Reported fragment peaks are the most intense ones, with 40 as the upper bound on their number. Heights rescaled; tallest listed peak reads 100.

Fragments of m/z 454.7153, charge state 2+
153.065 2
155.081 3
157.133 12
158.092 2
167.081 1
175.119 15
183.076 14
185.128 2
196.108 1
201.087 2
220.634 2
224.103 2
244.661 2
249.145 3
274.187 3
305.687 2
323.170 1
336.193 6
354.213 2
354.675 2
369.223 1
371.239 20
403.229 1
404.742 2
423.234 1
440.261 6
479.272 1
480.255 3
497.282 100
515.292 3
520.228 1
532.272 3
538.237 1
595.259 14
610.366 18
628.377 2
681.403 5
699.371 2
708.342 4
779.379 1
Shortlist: {"(ac)-SALGS(ph)PVR": 0.99}
Mods: acetylation on the N-terminus and phosphorylation on S5
Formula: C35H62N11O15P
Mass error: -0.4 ppm
Intensity explained: 86%
Backbone bonds with an ion: 7 of 7
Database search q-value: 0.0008
Neutral mass: 907.416 Da
Annotated peaks:
internal AL-28: 157.133
y1-17: 158.092
y1: 175.119
b2-18: 183.076
internal AL: 185.128
b2: 201.087
y4-98^2: 220.634
y5-98^2: 249.145
y2: 274.187
y6-98^2: 305.687
y3-17: 354.213
y6^2: 354.675
y3: 371.239
y4-98: 440.261
y5-98: 497.282
y4-18: 520.228
y4: 538.237
y5: 595.259
y6-98: 610.366
y7-98: 681.403
y6: 708.342
y7: 779.379

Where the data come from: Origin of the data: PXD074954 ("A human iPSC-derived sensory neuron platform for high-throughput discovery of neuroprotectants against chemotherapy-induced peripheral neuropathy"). Sample organism: Homo sapiens. The digesting enzyme was trypsin. Measured on Orbitrap Ascend (HCD).